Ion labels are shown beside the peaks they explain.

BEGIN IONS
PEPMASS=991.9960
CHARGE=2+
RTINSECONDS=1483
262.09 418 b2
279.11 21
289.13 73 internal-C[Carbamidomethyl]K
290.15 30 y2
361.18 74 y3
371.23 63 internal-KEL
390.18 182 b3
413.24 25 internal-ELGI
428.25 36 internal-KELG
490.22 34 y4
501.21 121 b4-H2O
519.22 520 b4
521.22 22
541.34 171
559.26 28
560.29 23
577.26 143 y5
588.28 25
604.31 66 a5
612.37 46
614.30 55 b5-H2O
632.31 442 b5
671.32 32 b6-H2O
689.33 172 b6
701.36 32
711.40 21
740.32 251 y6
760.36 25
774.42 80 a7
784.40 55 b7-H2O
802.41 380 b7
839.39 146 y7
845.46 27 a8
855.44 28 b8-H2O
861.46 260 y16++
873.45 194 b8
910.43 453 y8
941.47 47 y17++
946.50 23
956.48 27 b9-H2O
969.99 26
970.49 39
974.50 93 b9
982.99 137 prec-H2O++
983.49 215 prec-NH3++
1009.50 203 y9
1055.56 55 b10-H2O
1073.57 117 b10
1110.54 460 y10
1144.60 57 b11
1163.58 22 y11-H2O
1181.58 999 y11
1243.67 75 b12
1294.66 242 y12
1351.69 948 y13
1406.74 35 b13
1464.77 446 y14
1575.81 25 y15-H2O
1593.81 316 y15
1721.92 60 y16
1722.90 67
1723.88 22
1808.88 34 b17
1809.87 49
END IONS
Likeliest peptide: TC[Carbamidomethyl]KELGIATVAVYSEADR (confidence 99%)
Share of listed intensity explained: 93%
Bonds covered: 17 of 17
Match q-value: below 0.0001
From protein: Propionyl-CoA carboxylase, alpha subunit (pccA, Q1DDA2)
Species: Myxococcus xanthus
Stretches of unproven order: none

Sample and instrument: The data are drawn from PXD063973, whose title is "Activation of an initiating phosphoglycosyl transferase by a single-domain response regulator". Sample source (organism): Myxococcus xanthus DK 1622. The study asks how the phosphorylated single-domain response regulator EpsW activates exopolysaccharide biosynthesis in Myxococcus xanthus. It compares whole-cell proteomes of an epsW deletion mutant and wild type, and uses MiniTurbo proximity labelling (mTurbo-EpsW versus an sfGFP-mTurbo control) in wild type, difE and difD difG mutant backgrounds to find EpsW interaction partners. Sample conditions: strain: DK1622 background; material: cells. Cleaved with trypsin. Fragmentation: HCD; instrument: Orbitrap Exploris 480.